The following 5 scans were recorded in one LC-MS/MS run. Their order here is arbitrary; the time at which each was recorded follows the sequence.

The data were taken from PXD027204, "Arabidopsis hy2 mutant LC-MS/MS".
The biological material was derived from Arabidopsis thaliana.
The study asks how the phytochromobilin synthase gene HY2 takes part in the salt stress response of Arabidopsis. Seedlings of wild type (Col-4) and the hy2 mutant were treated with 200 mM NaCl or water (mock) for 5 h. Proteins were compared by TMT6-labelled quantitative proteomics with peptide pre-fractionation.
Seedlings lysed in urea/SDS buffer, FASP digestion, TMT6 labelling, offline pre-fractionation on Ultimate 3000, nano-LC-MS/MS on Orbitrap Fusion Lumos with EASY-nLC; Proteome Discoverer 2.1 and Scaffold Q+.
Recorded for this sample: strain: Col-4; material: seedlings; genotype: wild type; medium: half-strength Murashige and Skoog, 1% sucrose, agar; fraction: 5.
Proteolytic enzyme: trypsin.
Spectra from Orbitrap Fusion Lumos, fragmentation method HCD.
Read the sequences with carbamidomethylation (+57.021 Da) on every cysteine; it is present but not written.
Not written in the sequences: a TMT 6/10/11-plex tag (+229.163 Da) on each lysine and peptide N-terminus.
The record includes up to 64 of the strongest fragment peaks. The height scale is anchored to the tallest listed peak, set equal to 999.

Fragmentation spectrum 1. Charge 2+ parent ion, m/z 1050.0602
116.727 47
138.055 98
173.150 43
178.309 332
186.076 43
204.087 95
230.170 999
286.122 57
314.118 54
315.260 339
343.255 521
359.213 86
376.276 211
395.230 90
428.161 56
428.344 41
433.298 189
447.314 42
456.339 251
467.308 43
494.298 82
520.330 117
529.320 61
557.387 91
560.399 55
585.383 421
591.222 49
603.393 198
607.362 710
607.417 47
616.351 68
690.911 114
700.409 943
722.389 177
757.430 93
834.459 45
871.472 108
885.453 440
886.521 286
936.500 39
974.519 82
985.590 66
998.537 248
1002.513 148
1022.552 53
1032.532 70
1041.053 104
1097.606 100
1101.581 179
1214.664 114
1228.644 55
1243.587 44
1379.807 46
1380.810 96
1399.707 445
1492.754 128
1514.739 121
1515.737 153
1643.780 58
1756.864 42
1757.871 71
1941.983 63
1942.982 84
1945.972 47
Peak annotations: 376.276 [y1], 433.298 [y2], 520.330 [y3], 607.362 [y4], 722.389 [y5], 885.453 [y6], 998.537 [y7], 1097.606 [y8], 1228.644 [y9], 1399.707 [y11], 1514.739 [y12], 1643.780 [y13], 1756.864 [y14], 343.255 [b1], 456.339 [b2], 585.383 [b3], 700.409 [b4], 757.430 [b5], 871.472 [b6], 1002.513 [b7], 1101.581 [b8], 1214.664 [b9], 1492.754 [b11], 315.260 [a1], 428.344 [a2], 557.387 [a3], 974.519 [a7], 1041.053 [prec-H2O^2+], 230.170 [cleaved tag], 1515.737 [y12 isotope], 1757.871 [y14 isotope]
Sequence: ILEN[+0.9840]GNMVIYDSSGK (very high, 99%)
tR = 85.4 min

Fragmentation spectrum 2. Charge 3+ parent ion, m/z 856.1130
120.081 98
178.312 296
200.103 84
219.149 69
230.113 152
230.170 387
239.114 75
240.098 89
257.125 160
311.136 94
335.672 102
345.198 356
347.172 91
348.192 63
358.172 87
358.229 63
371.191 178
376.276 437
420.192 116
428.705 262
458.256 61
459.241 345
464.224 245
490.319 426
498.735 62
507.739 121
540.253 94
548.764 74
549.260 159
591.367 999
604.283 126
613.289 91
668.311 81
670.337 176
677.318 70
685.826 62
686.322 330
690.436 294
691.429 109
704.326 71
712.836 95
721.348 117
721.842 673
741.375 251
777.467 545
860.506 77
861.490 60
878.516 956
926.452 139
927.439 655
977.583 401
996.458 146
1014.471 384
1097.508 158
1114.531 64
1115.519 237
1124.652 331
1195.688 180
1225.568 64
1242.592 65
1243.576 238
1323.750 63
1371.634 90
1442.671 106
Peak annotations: 376.276 [y1], 490.319 [y2], 591.367 [y3], 690.436 [y4], 777.467 [y5], 878.516 [y6], 977.583 [y7], 1124.652 [y8], 1195.688 [y9], 1323.750 [y10], 345.198 [b1], 459.241 [b2], 670.337 [b4], 741.375 [b5], 927.439 [b7], 1014.471 [b8], 1115.519 [b9], 1243.576 [b10], 1371.634 [b11], 1442.671 [b12], 860.506 [y6-H2O], 861.490 [y6-NH3], 996.458 [b8-H2O], 1097.508 [b9-H2O], 1225.568 [b10-H2O], 200.103 [int(QA)], 230.113 [int(TQ)], 257.125 [int(QQ)], 347.172 [int(QAF)], 348.192 [int(FVT)], 358.172 [int(TQQ)], 120.081 [immonium F], 230.170 [cleaved tag]
Sequence: N[+0.9840]NPNADASTQQAFVTSVTNK (high, 95%)
tR = 70.4 min

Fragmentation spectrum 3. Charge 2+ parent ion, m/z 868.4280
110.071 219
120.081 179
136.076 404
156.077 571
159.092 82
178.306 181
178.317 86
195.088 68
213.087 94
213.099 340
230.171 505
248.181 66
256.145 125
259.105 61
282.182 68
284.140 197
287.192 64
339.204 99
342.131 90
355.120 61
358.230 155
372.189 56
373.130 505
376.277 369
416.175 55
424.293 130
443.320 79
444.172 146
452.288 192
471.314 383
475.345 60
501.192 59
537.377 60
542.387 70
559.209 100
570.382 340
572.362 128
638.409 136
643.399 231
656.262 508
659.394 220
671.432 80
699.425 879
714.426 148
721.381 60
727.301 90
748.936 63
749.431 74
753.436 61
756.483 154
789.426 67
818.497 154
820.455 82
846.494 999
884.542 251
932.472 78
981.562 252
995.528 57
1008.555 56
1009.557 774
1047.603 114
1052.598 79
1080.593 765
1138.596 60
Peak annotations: 156.077 [y1], 213.099 [y2], 373.130 [y3], 559.209 [y4], 656.262 [y5], 727.301 [y6], 287.192 [b1], 358.230 [b2], 471.314 [b3], 570.382 [b4], 699.425 [b5], 846.494 [b6], 1009.557 [b7], 1080.593 [b8], 195.088 [y2-H2O], 355.120 [y3-H2O], 443.320 [a3], 542.387 [a4], 671.432 [a5], 818.497 [a6], 981.562 [a7], 1052.598 [a8], 256.145 [int(PW-CO)], 284.140 [int(PW)], 444.172 [int(PWC)], 501.192 [int(PWCG)], 110.071 [immonium H], 120.081 [immonium F], 136.076 [immonium Y], 159.092 [immonium W], 230.171 [cleaved tag]
Sequence: GALVEFYAPWCGH (very high, 99%)
tR = 96.8 min

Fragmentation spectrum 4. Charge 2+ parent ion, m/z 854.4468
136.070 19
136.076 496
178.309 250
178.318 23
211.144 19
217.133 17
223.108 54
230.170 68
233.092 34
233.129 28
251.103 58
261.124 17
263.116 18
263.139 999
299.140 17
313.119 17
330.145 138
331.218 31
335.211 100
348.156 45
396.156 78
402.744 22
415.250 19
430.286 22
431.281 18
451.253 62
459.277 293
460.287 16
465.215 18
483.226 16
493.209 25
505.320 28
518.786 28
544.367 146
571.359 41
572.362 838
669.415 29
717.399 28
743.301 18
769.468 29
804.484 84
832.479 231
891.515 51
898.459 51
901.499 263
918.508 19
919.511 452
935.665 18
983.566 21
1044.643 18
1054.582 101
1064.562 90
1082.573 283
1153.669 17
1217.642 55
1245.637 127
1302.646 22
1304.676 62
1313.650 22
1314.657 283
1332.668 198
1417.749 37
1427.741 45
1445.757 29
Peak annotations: 263.139 [y2], 331.218 [b1], 459.277 [b2], 572.362 [b3], 669.415 [b4], 832.479 [b5], 919.511 [b6], 1082.573 [b7], 1245.637 [b8], 1332.668 [b9], 1445.757 [b10], 901.499 [b6-H2O], 1064.562 [b7-H2O], 1314.657 [b9-H2O], 1427.741 [b10-H2O], 431.281 [a2], 544.367 [a3], 804.484 [a5], 891.515 [a6], 1054.582 [a7], 1217.642 [a8], 1304.676 [a9], 211.144 [int(LP)], 223.108 [int(YS-CO)], 233.092 [int(YS-H2O)], 233.129 [int(PY-CO)], 251.103 [int(YS)], 261.124 [int(PY)], 330.145 [int(PYS-H2O)], 348.156 [int(PYS)], 136.076 [immonium Y], 230.170 [cleaved tag]
Sequence: TQLPYSYYSLPF (very high, 99%)
tR = 104.9 min

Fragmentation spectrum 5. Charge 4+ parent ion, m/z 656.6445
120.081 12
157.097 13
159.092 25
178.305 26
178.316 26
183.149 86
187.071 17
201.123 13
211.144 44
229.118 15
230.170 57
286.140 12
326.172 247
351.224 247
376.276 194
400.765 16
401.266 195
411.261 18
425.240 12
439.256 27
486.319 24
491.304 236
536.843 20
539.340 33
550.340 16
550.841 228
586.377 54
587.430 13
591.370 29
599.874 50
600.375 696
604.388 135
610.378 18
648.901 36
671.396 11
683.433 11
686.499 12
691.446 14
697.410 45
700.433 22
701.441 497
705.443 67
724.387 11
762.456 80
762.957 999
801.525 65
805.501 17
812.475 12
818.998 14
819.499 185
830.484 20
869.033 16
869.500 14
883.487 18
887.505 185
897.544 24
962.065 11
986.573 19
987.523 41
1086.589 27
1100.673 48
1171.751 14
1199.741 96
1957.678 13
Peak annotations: 376.276 [y1], 491.304 [y2], 604.388 [y3], 701.441 [y4], 351.224 [y4^2+], 830.484 [y5], 887.505 [y6], 986.573 [y7], 762.456 [y12^2+], 587.430 [b1], 686.499 [b2], 801.525 [b3], 401.266 [b3^2+], 486.319 [b5^2+], 1100.673 [b6], 550.841 [b6^2+], 1199.741 [b7], 600.375 [b7^2+], 648.901 [b8^2+], 705.443 [b9^2+], 762.957 [b10^2+], 819.499 [b11^2+], 869.033 [b12^2+], 897.544 [b13^2+], 962.065 [b14^2+], 586.377 [y3-H2O], 683.433 [y4-H2O], 812.475 [y5-H2O], 869.500 [y6-H2O], 591.370 [b7-H2O^2+], 1171.751 [a7], 157.097 [int(VG)], 183.149 [int(PL-CO)], 187.071 [int(GE)], 201.123 [int(EV-CO)], 211.144 [int(PL)], 229.118 [int(EV)], 286.140 [int(N[+0.9840]GI)], 326.172 [int(EVP)], 425.240 [int(VPLD)], 439.256 [int(IEVP)], 230.170 [cleaved tag]
Sequence: KVN[+0.9840]GIEVPLDLVGEPLDK (very high, 99%)
tR = 96.5 min